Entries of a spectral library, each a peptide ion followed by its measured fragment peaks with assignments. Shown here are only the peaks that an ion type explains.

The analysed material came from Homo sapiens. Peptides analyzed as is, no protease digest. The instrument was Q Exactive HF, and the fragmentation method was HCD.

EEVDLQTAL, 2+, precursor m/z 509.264
72.082 64 = V immonium,
74.061 23 = T immonium,
84.046 25 = E-H2O immonium,
86.098 100 = L/I immonium,
101.072 13 = Q immonium,
102.056 9 = a_1,
132.103 69 = y_1,
145.099 12 = internal TA-CO,
173.094 23 = internal TA,
187.109 5 = internal VD-CO,
201.125 11 = internal EV-CO,
203.141 30 = y_2,
212.105 17 = internal QT-H2O,
215.105 10 = internal VD,
229.120 9 = internal EV,
230.115 4 = internal QT,
231.100 8 = a_2,
241.084 24 = b_2-H2O,
242.152 8 = internal LQ,
259.095 14 = b_2,
304.189 4 = y_3,
328.189 4 = internal VDL,
340.154 13 = b_3-H2O,
357.179 5 = internal DLQ,
358.163 4 = b_3,
455.181 25 = b_4-H2O,
458.228 3 = internal DLQT,
473.191 9 = b_4,
568.268 6 = b_5-H2O,
586.277 9 = b_5,
714.337 4 = b_6,
797.373 5 = b_7-H2O
Conf.: 99%

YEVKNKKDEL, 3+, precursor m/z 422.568
102.056 6 = E immonium,
132.103 10 = y_1,
136.077 100 = Y immonium,
243.136 4 = y_2-H2O,
265.120 19 = a_2,
293.115 9 = b_2,
437.758 10 = y_7^2,
486.265 6 = y_4-H2O,
487.292 18 = y_8^2,
504.271 5 = y_4,
542.807 18 = y_9-H2O^2,
551.813 14 = y_9^2,
746.411 6 = y_6
Conf.: 99%

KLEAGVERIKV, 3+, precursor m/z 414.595
86.098 100 = L/I immonium,
101.109 10 = a_1,
102.056 23 = E immonium,
118.088 33 = y_1,
224.178 8 = b_2-H2O,
225.162 12 = b_2-NH3,
242.188 10 = b_2,
246.183 18 = y_2,
354.206 7 = b_3-NH3,
400.757 11 = y_7^2,
408.919 39 = precursor-NH3^3,
436.275 18 = y_8^2,
482.264 8 = b_5-NH3,
491.791 17 = y_9-H2O^2,
499.292 15 = b_5,
500.797 13 = y_9^2,
527.334 18 = internal ERIK,
554.336 7 = b_10-NH3^2,
557.340 17 = y_10^2,
562.846 9 = b_10^2,
644.415 22 = y_5,
800.505 24 = y_7,
871.542 35 = y_8,
883.507 14 = b_8,
996.594 7 = b_9
Conf.: 99%